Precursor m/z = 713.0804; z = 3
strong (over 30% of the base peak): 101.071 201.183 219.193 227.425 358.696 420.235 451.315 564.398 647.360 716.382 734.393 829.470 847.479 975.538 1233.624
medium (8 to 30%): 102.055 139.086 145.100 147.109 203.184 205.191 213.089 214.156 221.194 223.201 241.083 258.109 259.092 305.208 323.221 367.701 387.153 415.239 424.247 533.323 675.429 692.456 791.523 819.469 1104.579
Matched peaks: 451.315 -> y_1 | 564.398 -> y_2 | 692.456 -> y_3 | 791.523 -> y_4 | 420.235 -> b_1 | 533.323 -> b_2 | 647.360 -> b_3 | 734.393 -> b_4 | 847.479 -> b_5 | 975.538 -> b_6 | 1104.579 -> b_7 | 1233.624 -> b_8 | 675.429 -> y_3-17 | 716.382 -> b_4-18 | 829.470 -> b_5-18 | 258.109 -> int QE | 259.092 -> int EE | 101.071 -> Imm-Q | 102.055 -> Imm-E | 305.208 -> tag ion
Candidates:
* (itraq8)-DINSLQEELVQLK(itraq8) (confidence 0.99)
Modifications: an iTRAQ 8-plex tag on the N-terminus and an iTRAQ 8-plex tag on K13
Share of listed intensity explained: 64%
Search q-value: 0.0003
Stretches of unproven order: none

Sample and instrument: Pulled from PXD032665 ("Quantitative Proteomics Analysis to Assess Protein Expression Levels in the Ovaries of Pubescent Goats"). Source species: Capra hircus. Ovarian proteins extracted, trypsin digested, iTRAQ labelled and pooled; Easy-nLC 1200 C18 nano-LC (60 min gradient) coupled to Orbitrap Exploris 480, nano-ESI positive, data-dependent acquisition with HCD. Experimental condition: strain: Anhui white goat; material: ovary; itraq mix: prepubertal and pubertal ovaries. The protease here was trypsin.